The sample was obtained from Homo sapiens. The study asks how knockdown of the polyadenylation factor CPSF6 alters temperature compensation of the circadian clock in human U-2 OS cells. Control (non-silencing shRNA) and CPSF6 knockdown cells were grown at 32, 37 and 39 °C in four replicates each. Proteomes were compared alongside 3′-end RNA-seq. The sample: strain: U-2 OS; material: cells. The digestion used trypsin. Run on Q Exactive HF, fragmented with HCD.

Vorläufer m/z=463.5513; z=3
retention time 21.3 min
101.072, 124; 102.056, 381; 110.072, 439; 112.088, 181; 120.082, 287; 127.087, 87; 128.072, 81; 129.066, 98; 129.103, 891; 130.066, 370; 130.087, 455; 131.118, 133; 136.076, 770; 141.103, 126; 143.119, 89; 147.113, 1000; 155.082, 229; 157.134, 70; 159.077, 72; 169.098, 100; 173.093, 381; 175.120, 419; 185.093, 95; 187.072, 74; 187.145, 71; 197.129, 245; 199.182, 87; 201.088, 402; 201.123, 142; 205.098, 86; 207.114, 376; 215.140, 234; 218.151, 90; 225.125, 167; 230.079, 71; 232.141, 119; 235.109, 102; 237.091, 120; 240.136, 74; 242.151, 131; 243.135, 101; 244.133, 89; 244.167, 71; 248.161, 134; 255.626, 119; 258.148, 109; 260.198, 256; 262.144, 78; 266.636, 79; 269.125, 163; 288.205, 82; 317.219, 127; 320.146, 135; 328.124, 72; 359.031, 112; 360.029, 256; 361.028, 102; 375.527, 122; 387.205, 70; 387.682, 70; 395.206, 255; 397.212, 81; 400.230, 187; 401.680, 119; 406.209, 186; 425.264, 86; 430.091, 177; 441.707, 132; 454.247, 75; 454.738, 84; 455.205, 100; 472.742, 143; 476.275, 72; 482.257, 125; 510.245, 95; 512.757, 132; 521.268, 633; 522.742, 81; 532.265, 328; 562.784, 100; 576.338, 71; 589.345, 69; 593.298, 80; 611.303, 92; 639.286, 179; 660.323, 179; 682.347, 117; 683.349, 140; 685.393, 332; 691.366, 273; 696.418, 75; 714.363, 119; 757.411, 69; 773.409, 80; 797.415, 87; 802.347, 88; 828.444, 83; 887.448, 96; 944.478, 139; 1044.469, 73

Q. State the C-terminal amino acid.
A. R = arginine.

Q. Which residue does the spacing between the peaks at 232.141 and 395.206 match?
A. The residue mass of tyrosine (Y) is 163.063, which matches the gap of 163.065.

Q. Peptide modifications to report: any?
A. Yes, the peptide bears oxidation on M3.

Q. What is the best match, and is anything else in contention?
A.
- AEM(+15.99)PGNLQHYGR, confident

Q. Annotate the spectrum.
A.
175.120 y(1)
232.141 y(2)
395.206 y(3)
532.265 y(4)
266.636 y(4)^2
660.323 y(5)
773.409 y(6)
387.205 y(6)^2
887.448 y(7)
944.478 y(8)
472.742 y(8)^2
521.268 y(9)^2
201.088 b(2)
512.757 y(9)-NH3^2
173.093 a(2)
269.125 internal-PGN
101.072 immonium Q
102.056 immonium E
110.072 immonium H
112.088 immonium R-NH3
136.076 immonium Y
Further peaks fit a co-eluting peptide: TRHDEYLEVTK, charge 3, m/z 464.24; its peaks: y(1) 147.113, y(2) 248.161, y(4) 476.275, b(4) 510.245, b(5) 639.286, b(6) 802.347